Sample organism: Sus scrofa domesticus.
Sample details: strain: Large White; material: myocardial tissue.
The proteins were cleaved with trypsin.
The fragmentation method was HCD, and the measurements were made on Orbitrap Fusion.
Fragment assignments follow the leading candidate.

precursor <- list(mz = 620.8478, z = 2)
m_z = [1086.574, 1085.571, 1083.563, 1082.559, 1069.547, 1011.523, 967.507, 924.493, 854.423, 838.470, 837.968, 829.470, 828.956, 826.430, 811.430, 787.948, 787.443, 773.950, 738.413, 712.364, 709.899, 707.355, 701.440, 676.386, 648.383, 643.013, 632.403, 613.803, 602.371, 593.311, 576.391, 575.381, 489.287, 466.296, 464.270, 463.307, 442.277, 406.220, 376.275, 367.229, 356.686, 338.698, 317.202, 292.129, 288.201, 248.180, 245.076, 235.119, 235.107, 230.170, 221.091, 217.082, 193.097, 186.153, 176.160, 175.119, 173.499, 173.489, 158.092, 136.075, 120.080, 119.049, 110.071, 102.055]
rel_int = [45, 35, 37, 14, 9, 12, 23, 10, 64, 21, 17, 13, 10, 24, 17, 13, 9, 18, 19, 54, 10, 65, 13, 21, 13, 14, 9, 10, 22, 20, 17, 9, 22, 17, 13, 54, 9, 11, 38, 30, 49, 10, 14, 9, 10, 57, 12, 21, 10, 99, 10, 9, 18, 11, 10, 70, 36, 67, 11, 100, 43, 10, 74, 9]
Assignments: imm E 102.06; imm F 120.08; y(1)-NH3 158.09; y(1) 175.12; intact tag 230.17; b(1) 317.20; b(2) 464.27; b(3) 593.31; y(5) 648.38; b(4) 707.36; a(5) 826.43; b(5) 854.42; y(7) 924.49; b(6) 967.51
Candidate peptides: {"[+229.1629]-SFENFIVR": "99%"}
Modified residues: a TMT 6/10/11-plex tag on the N-terminus | Molecular formula: C55[13C]4H90N13[15N]O15 | Monoisotopic mass: 1239.6815 Da | Precursor error: -0.3 ppm | Intensity explained: 29% | Bonds covered: 7 of 7 | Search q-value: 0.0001 | Residues whose order the peaks leave open: none